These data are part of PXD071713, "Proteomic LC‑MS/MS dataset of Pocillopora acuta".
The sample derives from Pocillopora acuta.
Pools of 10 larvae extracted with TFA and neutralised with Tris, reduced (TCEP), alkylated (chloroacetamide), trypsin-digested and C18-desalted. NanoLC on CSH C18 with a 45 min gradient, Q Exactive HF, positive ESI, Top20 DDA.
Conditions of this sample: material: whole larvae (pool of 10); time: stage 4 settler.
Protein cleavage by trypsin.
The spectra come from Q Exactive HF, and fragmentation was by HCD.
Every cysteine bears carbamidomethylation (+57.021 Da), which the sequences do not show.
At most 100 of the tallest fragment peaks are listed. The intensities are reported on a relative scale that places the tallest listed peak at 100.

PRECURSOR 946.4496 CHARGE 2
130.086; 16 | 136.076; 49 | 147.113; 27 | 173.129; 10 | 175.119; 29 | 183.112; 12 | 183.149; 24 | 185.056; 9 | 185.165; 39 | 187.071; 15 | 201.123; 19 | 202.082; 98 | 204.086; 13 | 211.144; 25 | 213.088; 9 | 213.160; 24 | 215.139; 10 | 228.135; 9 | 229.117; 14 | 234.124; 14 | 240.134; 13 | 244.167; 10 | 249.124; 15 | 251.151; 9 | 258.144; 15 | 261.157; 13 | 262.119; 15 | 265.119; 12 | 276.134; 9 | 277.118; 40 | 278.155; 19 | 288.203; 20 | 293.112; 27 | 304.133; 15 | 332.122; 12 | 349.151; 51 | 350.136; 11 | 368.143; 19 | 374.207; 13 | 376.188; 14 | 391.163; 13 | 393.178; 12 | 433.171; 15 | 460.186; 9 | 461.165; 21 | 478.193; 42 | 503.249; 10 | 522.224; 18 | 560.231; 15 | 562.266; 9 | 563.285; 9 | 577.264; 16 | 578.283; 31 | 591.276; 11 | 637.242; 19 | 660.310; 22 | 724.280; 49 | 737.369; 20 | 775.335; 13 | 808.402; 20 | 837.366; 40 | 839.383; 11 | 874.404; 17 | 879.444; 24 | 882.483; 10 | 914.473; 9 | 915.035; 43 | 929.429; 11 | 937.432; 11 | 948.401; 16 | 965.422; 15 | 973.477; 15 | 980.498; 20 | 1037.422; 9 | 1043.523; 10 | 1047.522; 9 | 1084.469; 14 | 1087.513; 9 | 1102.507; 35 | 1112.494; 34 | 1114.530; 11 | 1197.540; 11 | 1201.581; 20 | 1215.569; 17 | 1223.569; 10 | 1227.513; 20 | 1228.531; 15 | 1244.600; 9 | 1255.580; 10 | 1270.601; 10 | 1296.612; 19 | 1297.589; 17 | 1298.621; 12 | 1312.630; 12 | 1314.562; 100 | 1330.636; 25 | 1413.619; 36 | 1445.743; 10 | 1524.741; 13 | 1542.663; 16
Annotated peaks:
y1: 175.12
y2: 288.20
y5: 660.31
y6: 775.34
y7: 874.40
y8: 973.48
y9: 1102.51
y10: 1201.58
y11: 1330.64
b2: 262.12
b3: 349.15
b5: 562.27
y11-H2O: 1312.63
b3-NH3: 332.12
b11-NH3: 1215.57
a2: 234.12
p-H2O++: 937.43
Candidate: NFSNVEVEVVDCPDLR
Probability: 0.99
Explained intensity: 17%; Order not shown by the fragments: N1-F2, N4-V5, C12-D14